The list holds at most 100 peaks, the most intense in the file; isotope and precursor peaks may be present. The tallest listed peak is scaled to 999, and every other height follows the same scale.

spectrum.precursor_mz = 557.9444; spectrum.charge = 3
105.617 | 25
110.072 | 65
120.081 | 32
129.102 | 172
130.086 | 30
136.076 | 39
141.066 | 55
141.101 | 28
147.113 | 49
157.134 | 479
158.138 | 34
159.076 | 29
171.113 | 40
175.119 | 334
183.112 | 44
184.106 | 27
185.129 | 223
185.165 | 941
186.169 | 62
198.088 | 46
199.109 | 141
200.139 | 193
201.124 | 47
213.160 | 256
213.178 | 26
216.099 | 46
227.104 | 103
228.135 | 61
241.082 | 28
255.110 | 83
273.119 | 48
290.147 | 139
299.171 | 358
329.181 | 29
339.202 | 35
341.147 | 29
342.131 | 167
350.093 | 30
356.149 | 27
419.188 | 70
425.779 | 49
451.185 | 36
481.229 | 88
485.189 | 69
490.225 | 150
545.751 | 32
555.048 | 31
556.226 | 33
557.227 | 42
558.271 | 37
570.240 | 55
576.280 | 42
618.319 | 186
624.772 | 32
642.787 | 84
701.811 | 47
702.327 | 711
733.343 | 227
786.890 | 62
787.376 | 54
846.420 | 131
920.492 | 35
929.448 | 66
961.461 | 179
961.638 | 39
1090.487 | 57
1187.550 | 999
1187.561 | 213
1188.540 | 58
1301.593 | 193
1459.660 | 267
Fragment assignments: 175.119 [y1 +R], 290.147 [y2 +D], 419.188 [y3 +E], 490.225 [y4 +A], 618.319 [y5 +K], 733.343 [y6 +D], 846.420 [y7 +I], 961.461 [y8 +D], 481.229 [y8++], 1090.487 [y9 +E], 545.751 [y9++], 1187.550 [y10 +P], 1301.593 [y11 +N], 701.811 [y12++ +T], 1459.660 [y13 +G], 786.890 [y14++ +L], 213.160 [b2 +VL], 273.119 [y2-NH3], 642.787 [y11-NH3++], 185.165 [a2], 141.066 [internal GT-H2O], 159.076 [internal GT], 171.113 [internal LG], 198.088 [internal TN-H2O], 199.109 [internal PE-CO], 200.139 [internal KA], 216.099 [internal TN], 227.104 [internal PE], 329.181 [internal KAE], 341.147 [internal NPE], 342.131 [internal PED], 570.240 [internal PEDID], 186.169 [a2 isotope]
Sequence: VLGTNPEDIDKAEDR
Estimated probability: 99%
PTMs: none
Calculated mass: 1670.8111 Da
Mass error: +0.1 ppm
Share of listed intensity explained: 61%
Bonds covered: 14 of 14
From protein: Carbamoyl phosphate synthase arginine-specific large chain (DASC09_018130, A0AAV5QI21)
Residues: 703-717
Measured neutral mass: 1670.811 Da
Residues whose order the peaks leave open: none

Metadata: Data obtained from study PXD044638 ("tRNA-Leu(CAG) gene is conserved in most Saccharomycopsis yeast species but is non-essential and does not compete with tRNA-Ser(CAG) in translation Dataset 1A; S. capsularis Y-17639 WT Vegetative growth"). Sampled organism(s): Saccharomycopsis capsularis. Experimental condition: strain: NRRL Y-17639; genotype: wild type; material: cells; medium: YPD agar; time: vegetative growth, 3 days. Cleaved with trypsin. Spectrometer: Q Exactive. Fragment peaks have been charge-reduced to 1+ wherever their charge could be determined.